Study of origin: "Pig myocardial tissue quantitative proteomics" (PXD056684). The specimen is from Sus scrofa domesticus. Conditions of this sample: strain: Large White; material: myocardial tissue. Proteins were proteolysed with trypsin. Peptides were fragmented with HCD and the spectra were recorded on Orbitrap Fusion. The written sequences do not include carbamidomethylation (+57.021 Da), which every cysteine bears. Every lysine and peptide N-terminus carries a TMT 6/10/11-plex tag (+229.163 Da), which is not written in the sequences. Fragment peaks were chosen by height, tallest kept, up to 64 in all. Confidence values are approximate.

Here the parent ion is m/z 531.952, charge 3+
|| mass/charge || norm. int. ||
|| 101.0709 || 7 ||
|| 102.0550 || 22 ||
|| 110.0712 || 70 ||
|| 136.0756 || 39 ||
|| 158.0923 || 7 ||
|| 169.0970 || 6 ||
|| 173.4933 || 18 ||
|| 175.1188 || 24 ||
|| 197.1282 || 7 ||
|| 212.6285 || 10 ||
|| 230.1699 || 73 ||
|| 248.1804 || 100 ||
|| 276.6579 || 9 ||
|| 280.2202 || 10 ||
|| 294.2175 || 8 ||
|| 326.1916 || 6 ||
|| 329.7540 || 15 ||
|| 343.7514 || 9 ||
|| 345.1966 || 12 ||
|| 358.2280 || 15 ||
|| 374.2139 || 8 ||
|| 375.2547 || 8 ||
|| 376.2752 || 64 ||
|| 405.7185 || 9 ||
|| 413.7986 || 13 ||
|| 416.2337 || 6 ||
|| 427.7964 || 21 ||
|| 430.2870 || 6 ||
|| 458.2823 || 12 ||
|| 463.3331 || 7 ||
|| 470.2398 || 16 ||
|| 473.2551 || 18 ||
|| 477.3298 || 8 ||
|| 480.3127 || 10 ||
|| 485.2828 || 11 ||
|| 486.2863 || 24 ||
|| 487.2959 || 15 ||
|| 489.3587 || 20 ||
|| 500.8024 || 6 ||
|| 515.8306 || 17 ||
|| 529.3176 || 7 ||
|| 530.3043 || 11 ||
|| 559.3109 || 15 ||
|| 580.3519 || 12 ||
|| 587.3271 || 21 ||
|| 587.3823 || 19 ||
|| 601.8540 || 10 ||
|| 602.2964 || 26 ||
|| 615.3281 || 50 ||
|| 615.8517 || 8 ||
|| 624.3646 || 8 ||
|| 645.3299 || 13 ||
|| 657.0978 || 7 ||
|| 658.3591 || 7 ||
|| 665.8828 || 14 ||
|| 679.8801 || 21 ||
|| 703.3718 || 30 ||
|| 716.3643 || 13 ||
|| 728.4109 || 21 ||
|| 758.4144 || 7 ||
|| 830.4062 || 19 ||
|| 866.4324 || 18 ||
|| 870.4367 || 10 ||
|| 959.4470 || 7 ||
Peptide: QQELYSELQAR
Match confidence: near certain
PTMs: only the fixed ones
Formula: C66[13C]4H113N18[15N]O23
Bond coverage: 8 of 10
Observed mass: 1592.834 Da
Ions assigned: 101.0709 = immonium Q; 102.0550 = immonium E; 136.0756 = immonium Y; 158.0923 = y1-NH3+; 175.1188 = y1+; 230.1699 = whole tag; 358.2280 = b1+; 374.2139 = y3+; 486.2863 = b2+; 487.2959 = y4+; 615.3281 = b3+; 703.3718 = y6+; 728.4109 = b4+; 866.4324 = y7+